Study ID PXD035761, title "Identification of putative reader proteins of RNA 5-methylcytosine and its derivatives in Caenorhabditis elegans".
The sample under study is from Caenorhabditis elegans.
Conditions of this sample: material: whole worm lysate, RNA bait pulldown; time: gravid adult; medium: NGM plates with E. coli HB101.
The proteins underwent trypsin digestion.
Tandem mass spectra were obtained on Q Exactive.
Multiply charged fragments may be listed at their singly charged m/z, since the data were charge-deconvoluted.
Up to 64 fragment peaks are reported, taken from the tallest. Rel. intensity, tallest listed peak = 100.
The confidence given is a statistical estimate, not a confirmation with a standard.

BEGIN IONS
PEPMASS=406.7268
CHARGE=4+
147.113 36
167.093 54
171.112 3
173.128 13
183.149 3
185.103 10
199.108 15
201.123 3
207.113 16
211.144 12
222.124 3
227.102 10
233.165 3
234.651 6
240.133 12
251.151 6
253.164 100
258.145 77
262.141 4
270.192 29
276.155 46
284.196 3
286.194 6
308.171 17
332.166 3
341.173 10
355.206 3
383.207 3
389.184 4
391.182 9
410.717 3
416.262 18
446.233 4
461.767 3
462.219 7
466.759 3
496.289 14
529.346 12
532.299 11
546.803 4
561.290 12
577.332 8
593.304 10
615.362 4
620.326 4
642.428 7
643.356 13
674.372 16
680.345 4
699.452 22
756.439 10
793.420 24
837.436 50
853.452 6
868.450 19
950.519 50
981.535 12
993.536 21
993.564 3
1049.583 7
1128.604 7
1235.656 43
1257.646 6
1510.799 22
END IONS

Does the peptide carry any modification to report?
Yes, the following: carbamidomethylation on H7.

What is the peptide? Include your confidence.
IRPEFIH[+57.0215]LVADEK - 0.90

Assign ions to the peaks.
b2-NH3 253.16 | y2-H2O 258.15 | b7 950.52 | y2 276.16 | y1 147.11 | b2 270.19 | y12 1510.80 | y7 868.45 | int. IH[+57.0215] 308.17 | y6 674.37 | int. PE-CO 199.11 | b4 496.29 | b5 643.36 | y5 561.29 | y8 981.54 | b4-NH3 2+ 240.13 | b6 756.44 | int. PE 227.10 | y3 391.18 | y4 462.22 | y9 1128.60 | y10 1257.65 | y10-H2O 2+ 620.33 | a5 615.36 | b7-H2O 2+ 466.76 | int. VA 171.11 | int. LVA 284.20 | b8 3+ 355.21

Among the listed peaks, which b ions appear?
b2, b4, b5, b6, b7 and b8.

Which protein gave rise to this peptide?
Acetyl-CoA carboxylase (pod-2, H2L0M0), residues 1964 to 1976.

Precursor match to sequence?
We calculate m/z 406.7268, so the error is 0.0 ppm.

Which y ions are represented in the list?
y1, y2, y3, y4, y5, y6, y7, y8, y9, y10 and y12.